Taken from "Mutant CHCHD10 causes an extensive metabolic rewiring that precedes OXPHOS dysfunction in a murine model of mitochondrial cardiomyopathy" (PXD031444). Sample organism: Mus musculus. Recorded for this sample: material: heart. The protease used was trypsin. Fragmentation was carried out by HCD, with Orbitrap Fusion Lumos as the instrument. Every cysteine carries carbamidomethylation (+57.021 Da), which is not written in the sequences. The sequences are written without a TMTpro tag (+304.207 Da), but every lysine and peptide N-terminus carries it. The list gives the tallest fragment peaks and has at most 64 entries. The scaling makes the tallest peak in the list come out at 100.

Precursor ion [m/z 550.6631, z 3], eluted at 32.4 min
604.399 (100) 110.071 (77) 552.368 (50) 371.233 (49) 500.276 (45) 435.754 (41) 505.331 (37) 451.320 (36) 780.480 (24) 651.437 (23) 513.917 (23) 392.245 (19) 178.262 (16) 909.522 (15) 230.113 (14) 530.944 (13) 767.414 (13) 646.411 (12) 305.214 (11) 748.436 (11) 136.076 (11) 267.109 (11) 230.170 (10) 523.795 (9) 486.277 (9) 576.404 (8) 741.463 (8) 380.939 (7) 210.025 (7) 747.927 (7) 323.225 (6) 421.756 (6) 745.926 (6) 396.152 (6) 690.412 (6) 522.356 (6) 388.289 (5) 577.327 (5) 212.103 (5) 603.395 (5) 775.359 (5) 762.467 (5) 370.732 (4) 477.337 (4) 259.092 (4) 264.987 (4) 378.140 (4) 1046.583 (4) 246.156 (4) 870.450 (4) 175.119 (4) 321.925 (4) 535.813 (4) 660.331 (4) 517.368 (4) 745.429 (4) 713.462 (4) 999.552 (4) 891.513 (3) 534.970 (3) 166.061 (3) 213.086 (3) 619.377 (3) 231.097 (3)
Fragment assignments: 604.399 b3, 110.071 Imm-H, 552.368 y2, 371.233 b4++, 500.276 b6++, 435.754 b5++, 505.331 b2, 451.320 y1, 780.480 y4, 651.437 y3, 392.245 b1, 909.522 y5, 305.214 intact tag, 267.109 internal-HE, 523.795 y6++, 576.404 a3, 741.463 b4, 396.152 internal-HEE, 762.467 y4-H2O, 477.337 a2, 259.092 internal-EE, 378.140 internal-HEE-H2O, 1046.583 y6, 713.462 a4, 999.552 b6, 891.513 y5-H2O, 231.097 internal-EE-CO
Call: SIVHEEVTK
Assignment confidence: very high
Modified residues: only the fixed ones; Mass error: +1.8 ppm; Explained intensity: 70%; Backbone bonds with an ion: 8 of 8; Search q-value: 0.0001; Source protein: Titin (Ttn, A2ASS6); Residues: 34808-34816; Protein's organism: Mus musculus; Observed mass: 1648.967 Da; Stretches of unproven order: none